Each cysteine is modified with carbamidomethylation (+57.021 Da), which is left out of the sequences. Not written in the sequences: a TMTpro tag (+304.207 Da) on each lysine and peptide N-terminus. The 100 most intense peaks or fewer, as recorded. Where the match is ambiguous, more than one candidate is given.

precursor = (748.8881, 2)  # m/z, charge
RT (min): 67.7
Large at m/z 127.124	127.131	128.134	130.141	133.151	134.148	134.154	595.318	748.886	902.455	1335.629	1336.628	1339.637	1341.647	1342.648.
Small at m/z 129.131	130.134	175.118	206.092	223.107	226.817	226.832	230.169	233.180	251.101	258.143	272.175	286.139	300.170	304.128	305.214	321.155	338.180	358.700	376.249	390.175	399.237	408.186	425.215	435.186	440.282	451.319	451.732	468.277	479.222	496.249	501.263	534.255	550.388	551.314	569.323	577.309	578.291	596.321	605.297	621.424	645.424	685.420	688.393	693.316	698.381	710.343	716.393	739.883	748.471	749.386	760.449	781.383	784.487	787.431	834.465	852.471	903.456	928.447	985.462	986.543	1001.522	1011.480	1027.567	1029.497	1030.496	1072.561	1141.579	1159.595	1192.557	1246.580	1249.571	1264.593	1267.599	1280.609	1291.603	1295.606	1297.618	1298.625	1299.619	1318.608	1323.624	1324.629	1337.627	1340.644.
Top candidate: YTFADVASYR, probability 0.99
Theoretical neutral mass: 1495.7632 Da
Bond coverage: 9 of 9
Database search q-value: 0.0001
Residues the ladder does not order: none
Fragment annotation: 175.118 (y1); 338.180 (y2); 425.215 (y3); 496.249 (y4); 595.318 (y5); 710.343 (y6); 781.383 (y7); 928.447 (y8); 1029.497 (y9); 468.277 (b1); 569.323 (b2); 716.393 (b3); 787.431 (b4); 902.455 (b5); 1001.522 (b6); 1072.561 (b7); 1159.595 (b8); 321.155 (y2-NH3); 408.186 (y3-NH3); 479.222 (y4-NH3); 577.309 (y5-H2O); 578.291 (y5-NH3); 693.316 (y6-NH3); 1011.480 (y9-H2O); 551.314 (b2-H2O); 698.381 (b3-H2O); 1141.579 (b8-H2O); 440.282 (a1); 688.393 (a3); 739.883 (precursor-H2O²⁺); 748.886 (precursor²⁺); 223.107 (SY-CO internal); 251.101 (SY internal); 258.143 (VAS internal); 286.139 (ADV internal); 435.186 (TFAD internal); 305.214 (cleaved tag); 127.124 (reporter); 127.131 (reporter); 128.134 (reporter); 129.131 (reporter); 130.134 (reporter); 130.141 (reporter); 133.151 (reporter); 134.148 (reporter); 134.154 (reporter); 596.321 (y5+i); 749.386 (precursor²⁺+i); 903.456 (b5+i); 1030.496 (y9+i)
Probable second peptide in the scan: LAVGDPEHVPAGIYAK/3 at m/z 749.10, with 451.319 (y1); 645.424 (b4); 685.420 (y3); 760.449 (b5); 986.543 (b7)

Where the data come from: Proteins were proteolysed with trypsin. Data acquired on Orbitrap Fusion Lumos.